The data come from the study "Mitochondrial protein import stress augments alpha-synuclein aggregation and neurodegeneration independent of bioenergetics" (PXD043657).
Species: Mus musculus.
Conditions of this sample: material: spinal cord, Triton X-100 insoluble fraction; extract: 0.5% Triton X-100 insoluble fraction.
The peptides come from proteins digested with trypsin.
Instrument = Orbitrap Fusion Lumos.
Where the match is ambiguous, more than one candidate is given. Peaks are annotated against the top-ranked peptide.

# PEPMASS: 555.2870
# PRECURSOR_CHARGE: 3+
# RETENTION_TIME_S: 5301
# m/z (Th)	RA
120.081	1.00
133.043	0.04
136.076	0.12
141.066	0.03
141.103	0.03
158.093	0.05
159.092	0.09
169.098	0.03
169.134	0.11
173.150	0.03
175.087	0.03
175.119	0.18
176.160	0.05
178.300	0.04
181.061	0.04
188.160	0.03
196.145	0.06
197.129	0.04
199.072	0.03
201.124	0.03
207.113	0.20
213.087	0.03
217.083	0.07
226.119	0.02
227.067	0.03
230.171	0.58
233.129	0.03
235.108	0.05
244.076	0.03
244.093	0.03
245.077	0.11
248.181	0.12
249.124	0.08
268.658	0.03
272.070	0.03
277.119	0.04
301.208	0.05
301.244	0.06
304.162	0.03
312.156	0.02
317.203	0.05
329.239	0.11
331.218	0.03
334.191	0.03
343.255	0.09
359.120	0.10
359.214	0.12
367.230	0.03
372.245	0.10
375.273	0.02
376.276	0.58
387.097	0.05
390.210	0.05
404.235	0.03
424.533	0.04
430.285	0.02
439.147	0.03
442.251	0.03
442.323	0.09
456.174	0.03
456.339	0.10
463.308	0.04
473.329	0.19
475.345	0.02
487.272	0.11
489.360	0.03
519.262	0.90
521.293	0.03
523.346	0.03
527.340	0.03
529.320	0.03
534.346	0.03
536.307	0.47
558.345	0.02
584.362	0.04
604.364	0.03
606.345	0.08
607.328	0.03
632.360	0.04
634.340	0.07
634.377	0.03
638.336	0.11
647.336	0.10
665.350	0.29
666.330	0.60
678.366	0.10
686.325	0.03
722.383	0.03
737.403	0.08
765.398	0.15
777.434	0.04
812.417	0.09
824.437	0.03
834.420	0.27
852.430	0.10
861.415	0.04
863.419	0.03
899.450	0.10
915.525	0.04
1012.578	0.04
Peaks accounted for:
120.081  F immonium
133.043  C(cam) immonium
207.113  SF-28 internal
230.171  whole tag
235.108  SF internal
249.124  FE-28 internal
268.658  y2^2+
277.119  FE internal
317.203  b1
376.276  y1
404.235  b2
519.262  b3
536.307  y2
638.336  a4
647.336  y3-18
665.350  y3
666.330  b4
737.403  a5
765.398  b5
812.417  y4
824.437  a6
834.420  b6-18
852.430  b6
899.450  y5
Interpretation: [TMT6plex]-SSDFVSFEC[Carbamidomethyl]K[TMT6plex]
Certainty: high
Next best: -
Modified residues: a TMT 6/10/11-plex tag on the N-terminus, carbamidomethylation on C9 and a TMT 6/10/11-plex tag on K10 | Elemental formula: C68[13C]8H116N14[15N]2O23S | Explained intensity: 60% | Bond coverage: 9 of 9 | Taxon: Mus musculus | Order not shown by the fragments: none